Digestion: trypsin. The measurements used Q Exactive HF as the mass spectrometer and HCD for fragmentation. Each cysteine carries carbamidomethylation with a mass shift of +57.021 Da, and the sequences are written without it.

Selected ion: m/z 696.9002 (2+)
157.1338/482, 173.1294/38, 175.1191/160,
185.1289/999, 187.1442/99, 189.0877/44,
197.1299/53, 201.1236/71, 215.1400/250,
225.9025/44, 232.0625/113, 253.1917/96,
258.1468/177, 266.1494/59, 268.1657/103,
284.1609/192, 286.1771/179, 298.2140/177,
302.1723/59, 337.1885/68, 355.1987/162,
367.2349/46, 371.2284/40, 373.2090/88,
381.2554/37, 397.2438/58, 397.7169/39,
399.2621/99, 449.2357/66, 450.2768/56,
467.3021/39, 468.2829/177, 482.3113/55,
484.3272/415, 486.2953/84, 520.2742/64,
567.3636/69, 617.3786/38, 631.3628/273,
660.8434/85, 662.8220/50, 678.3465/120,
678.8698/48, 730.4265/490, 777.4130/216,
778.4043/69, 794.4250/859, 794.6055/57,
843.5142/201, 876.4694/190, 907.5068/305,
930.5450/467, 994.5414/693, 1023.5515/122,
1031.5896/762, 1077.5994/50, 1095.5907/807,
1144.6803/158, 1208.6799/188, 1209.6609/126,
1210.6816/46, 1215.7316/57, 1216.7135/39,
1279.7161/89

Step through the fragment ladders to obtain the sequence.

From precursor m/z 696.9002 and charge 2+, the neutral mass comes to 1391.786 Da.

y series (read from the C-terminus; start 19.018, water plus a proton):
y1 175.1191: +156.1013 = R
y? 484.3272: +309.2081 = a gap that this step does not resolve
y? 631.3628: +147.0356 = M(+15.99)
y? 794.4250: +163.0622 = Y
y? 907.5068: +113.0818 = L/I
y? 994.5414: +87.0346 = S
y? 1095.5907: +101.0493 = T
y? 1208.6799: +113.0892 = L/I
y? 1279.7161: +71.0362 = A
Difference between MH+ and the last y ion: 113.08 = L/I

The b ladder begins at 1.007 (a proton) and is read from the N-terminus:
b2 185.1289: +184.1216 = a mass that would fit A + L/I
b3 298.2140: +113.0851 = L/I
b4 399.2621: +101.0481 = T
b5 486.2953: +87.0332 = S

Partial sequence: LALTSLYM[Oxidation][309.2081 Da]R. L is written for L/I.

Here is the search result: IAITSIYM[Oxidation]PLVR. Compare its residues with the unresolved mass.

PLV accounts for the 309.2081 gap (calc. 309.205).
Total: 1391.785 Da calculated, 1391.786 Da from the precursor.

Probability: 0.99
Marked peaks:
| m/z | ion |
|---|---|
| 157.1338 | a2 |
| 173.1294 | internal SI-CO |
| 175.1191 | y1 |
| 185.1289 | b2 |
| 187.1442 | internal IT-CO |
| 189.0877 | internal TS |
| 197.1299 | internal IT-H2O |
| 201.1236 | internal SI |
| 215.1400 | internal IT |
| 268.1657 | internal AIT-H2O |
| 284.1609 | internal ITS-H2O |
| 286.1771 | internal AIT |
| 298.2140 | b3 |
| 302.1723 | internal ITS |
| 373.2090 | internal AITS |
| 381.2554 | b4-H2O |
| 397.7169 | y6 2+ |
| 399.2621 | b4 |
| 467.3021 | y4-NH3 |
| 468.2829 | b5-H2O |
| 484.3272 | y4 |
| 486.2953 | b5 |
| 567.3636 | y5-CH4SO |
| 631.3628 | y5 |
| 730.4265 | y6-CH4SO |
| 794.4250 | y6 |
| 843.5142 | y7-CH4SO |
| 907.5068 | y7 |
| 930.5450 | y8-CH4SO |
| 994.5414 | y8 |
| 1031.5896 | y9-CH4SO |
| 1095.5907 | y9 |
| 1144.6803 | y10-CH4SO |
| 1208.6799 | y10 |
| 1279.7161 | y11 |
Likely also present: SGLLFVVSAASGTGK [z=2] - b3 258.1468, b4 371.2284, y5 449.2357, y6 520.2742, y8 678.3465, y9 777.4130, y11 1023.5515